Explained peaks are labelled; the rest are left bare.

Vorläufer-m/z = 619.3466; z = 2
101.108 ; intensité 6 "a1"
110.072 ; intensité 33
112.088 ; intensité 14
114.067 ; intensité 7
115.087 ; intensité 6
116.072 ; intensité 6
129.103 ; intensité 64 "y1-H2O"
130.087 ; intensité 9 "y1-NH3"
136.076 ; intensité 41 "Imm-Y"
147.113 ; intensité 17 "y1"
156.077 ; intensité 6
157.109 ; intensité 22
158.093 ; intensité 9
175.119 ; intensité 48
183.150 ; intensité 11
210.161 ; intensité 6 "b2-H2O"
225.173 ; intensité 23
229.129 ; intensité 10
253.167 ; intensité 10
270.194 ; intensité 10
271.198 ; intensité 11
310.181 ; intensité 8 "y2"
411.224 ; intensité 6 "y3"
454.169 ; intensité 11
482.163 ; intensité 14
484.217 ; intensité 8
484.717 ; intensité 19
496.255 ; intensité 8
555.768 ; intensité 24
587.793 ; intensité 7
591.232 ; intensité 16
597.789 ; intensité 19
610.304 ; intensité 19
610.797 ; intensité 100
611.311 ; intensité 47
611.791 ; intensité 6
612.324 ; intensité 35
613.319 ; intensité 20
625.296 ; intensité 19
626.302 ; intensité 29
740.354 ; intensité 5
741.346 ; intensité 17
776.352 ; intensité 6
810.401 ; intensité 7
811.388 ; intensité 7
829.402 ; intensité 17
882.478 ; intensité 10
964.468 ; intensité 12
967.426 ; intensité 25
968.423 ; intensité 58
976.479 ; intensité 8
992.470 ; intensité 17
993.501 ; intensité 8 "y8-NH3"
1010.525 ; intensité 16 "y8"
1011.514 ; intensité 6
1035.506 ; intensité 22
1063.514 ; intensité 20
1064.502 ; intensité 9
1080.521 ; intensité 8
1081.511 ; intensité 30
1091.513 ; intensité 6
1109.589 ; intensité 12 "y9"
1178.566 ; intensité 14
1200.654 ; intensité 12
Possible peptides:
1. KVQETLQTYK | 85%
Chemical formula: C55H92N14O18
Calculated monoisotopic mass: 1236.6714 Da
Share of listed intensity explained: 17%
Bonds covered: 5 of 9
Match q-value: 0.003
Taxon: Saccharomyces cerevisiae
Neutral mass: 1236.679 Da
Termini: one end was not made by the enzyme
Order not fixed by the main ion series: Q3-Q7

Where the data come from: The sample was sourced from Saccharomyces cerevisiae. The study screens AMPylated (and phosphorylated) proteins in yeast mitochondria from wild-type cells and cells lacking the SelO-family AMPylase Fmp40. Percoll-purified mitochondria from both strains were analysed label-free, alongside Trx3-myc pull-downs from both backgrounds. A role for Atp16 serine 29 modification in ATP synthase coupling was then tested with point mutants. Percoll-gradient purified mitochondria from YPGlyA-grown cells, guanidine lysis, acetone precipitation, tryptic digestion; Evosep One with Orbitrap Exploris 480, DDA positive mode; searches include phosphoadenosine (HKSTY) and phosphorylation variable modifications. Experimental condition: material: mitochondria; genotype: fmp40 deletion; method: Orbitrap Exploris 480, DDA positive mode. Protein cleavage by trypsin. Fragmentation technique: HCD.